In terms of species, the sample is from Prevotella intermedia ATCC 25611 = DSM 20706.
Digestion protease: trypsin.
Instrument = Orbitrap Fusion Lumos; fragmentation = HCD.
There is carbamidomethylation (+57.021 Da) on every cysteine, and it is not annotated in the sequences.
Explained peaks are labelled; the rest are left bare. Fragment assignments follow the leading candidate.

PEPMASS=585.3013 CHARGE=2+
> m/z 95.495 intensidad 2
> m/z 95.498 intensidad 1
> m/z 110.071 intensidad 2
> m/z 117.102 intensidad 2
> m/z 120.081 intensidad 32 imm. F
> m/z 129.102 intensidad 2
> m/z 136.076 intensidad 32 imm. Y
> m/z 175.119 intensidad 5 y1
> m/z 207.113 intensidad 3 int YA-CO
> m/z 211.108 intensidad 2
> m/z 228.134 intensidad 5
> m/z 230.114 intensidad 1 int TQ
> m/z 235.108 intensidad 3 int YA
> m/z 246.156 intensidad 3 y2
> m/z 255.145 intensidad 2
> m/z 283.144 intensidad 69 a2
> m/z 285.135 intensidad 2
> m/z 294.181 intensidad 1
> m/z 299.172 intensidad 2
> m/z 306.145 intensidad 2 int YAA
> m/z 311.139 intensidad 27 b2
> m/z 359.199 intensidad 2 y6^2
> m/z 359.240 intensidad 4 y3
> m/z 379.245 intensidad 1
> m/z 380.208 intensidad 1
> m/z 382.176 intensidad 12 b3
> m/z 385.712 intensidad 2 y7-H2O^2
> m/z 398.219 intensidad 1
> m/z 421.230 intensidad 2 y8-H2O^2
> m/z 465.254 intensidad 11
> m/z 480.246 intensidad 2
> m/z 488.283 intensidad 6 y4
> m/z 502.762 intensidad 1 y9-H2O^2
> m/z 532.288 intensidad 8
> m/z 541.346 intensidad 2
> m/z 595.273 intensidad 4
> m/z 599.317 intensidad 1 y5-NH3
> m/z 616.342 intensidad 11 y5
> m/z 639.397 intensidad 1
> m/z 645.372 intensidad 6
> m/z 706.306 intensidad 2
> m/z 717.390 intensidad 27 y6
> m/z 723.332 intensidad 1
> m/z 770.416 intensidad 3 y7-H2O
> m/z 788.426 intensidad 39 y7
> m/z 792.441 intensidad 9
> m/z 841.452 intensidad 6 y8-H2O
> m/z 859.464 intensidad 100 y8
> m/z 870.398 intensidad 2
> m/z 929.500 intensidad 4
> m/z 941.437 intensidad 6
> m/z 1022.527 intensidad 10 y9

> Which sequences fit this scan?
FYAATQELAR
Conf.: high, 99%
Further peaks fit a co-eluting peptide: KIHFLPPYR (2+, m/z 585.84): 379.25 b3, 532.29 y4, 639.40 b5, 645.37 y5, 792.44 y6, 929.50 y7